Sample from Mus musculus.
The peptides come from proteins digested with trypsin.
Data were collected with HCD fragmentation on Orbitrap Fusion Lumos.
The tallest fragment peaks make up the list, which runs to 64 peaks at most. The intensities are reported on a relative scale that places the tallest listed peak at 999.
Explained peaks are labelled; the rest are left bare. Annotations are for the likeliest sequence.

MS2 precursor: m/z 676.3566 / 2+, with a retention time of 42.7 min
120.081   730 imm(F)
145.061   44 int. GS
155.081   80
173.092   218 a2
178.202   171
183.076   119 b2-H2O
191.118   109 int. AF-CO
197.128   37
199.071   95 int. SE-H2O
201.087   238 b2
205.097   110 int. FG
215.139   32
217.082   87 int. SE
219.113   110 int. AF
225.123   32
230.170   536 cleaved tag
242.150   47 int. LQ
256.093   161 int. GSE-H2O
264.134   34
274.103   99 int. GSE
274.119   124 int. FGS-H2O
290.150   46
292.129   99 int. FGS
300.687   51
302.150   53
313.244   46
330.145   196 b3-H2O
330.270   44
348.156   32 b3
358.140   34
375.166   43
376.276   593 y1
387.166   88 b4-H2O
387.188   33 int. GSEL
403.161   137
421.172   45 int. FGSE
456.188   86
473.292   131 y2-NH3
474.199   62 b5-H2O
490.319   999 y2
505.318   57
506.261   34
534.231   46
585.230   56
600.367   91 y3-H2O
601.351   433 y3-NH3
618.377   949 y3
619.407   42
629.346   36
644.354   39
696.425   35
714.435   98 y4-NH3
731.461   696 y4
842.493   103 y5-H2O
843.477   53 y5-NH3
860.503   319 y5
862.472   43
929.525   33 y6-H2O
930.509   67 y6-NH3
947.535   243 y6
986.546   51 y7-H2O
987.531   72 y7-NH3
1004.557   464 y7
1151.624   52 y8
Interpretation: EAFGSELQNK(+229.16)
Chance of being right: 0.99
Chemical formula: C56[13C]4H95N14[15N]O20
Precursor error: +0.3 ppm
Matched intensity: 87%
Cleavages seen: 8 of 9
Taxon: Mus musculus
Precursor neutral mass: 1350.699 Da
Residues the ladder does not order: E1-A2